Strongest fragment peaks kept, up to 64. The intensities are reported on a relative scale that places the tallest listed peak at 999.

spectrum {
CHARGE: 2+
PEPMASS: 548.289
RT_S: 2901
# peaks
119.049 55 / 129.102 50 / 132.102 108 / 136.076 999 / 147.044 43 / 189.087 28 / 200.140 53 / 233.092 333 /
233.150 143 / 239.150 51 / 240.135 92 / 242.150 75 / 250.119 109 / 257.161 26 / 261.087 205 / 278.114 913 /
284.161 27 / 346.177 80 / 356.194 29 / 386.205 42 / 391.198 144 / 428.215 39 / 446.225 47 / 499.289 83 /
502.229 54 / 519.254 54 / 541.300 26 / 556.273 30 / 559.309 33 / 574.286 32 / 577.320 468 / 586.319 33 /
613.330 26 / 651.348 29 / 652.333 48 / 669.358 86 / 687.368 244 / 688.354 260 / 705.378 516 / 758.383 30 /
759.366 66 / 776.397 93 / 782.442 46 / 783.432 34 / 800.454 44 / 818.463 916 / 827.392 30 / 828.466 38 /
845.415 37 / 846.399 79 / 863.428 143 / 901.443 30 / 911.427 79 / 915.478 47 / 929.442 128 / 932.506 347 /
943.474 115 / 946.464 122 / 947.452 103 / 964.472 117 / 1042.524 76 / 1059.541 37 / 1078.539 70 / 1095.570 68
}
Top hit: YNIQKESTL (firm, 99%)
Modified residues: none | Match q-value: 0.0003 | Measured neutral mass: 1094.563 Da | Residues the ladder does not order: K5-E6
Labelled peaks: 132.102 is y1, 136.076 is imm Y, 189.087 is int ST, 233.150 is y2, 242.150 is int IQ, 250.119 is a2, 257.161 is int QK, 261.087 is b2-NH3, 278.114 is b2, 356.194 is int NIQ, 386.205 is int QKE, 391.198 is b3, 446.225 is int KEST, 499.289 is int IQKE, 502.229 is b4-NH3, 519.254 is b4, 559.309 is y5-H2O, 577.320 is y5, 687.368 is y6-H2O, 688.354 is y6-NH3, 705.378 is y6, 758.383 is b6-H2O, 759.366 is b6-NH3, 776.397 is b6, 800.454 is y7-H2O, 818.463 is y7, 845.415 is b7-H2O, 846.399 is b7-NH3, 863.428 is b7, 915.478 is y8-NH3, 932.506 is y8, 946.464 is b8-H2O, 947.452 is b8-NH3, 964.472 is b8, 1095.570 is precursor

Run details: Source species: Homo sapiens. Sample details: material: primary tumor tissue (colon); clinical group: colorectal adenocarcinoma; extract: HLA class I peptides (W6/32 immunoprecipitation). Keep in mind that nobody digested this sample with a protease before measuring it. MS/MS acquired on Orbitrap Ascend.